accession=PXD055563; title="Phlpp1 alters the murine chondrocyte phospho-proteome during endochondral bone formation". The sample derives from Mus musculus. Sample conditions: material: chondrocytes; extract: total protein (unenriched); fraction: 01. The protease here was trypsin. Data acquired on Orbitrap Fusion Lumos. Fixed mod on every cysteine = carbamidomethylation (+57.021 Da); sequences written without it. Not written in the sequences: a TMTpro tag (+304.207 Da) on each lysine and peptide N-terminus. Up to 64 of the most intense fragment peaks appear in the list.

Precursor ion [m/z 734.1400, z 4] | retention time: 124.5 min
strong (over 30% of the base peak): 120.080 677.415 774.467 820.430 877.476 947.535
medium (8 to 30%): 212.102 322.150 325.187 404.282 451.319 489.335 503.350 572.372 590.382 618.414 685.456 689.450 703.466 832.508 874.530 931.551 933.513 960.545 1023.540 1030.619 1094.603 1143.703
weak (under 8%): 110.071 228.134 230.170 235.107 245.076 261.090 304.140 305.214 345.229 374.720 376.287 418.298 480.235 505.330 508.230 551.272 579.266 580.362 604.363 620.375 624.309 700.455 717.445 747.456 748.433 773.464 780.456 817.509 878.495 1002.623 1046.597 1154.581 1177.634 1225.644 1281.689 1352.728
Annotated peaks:
110.071: immonium H
120.080: immonium F
228.134: internal NL
245.076: internal ED
261.090: internal ME
304.140: internal PSH-H2O
305.214: cleaved tag
322.150: internal PSH
376.287: a1+
404.282: b1+
451.319: y1+
503.350: b2+
508.230: internal PSHW
572.372: b3-H2O+
580.362: y2+
590.382: b3+
677.415: y3+
685.456: b4-H2O+
703.466: b4+
774.467: y4+
832.508: b5+
947.535: b6+
960.545: y5+
1094.603: b7+
1225.644: b8+
1281.689: y8+
1352.728: y9+
Leading candidate: VVSLEDFMENLAPSHWPPEK (0.99)
Elemental formula: C122[13C]14H207N27[15N]4O38S
Cleavages seen: 15 of 19
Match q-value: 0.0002
Protein match: GDP-fucose protein O-fucosyltransferase 1 (Pofut1, Q91ZW2)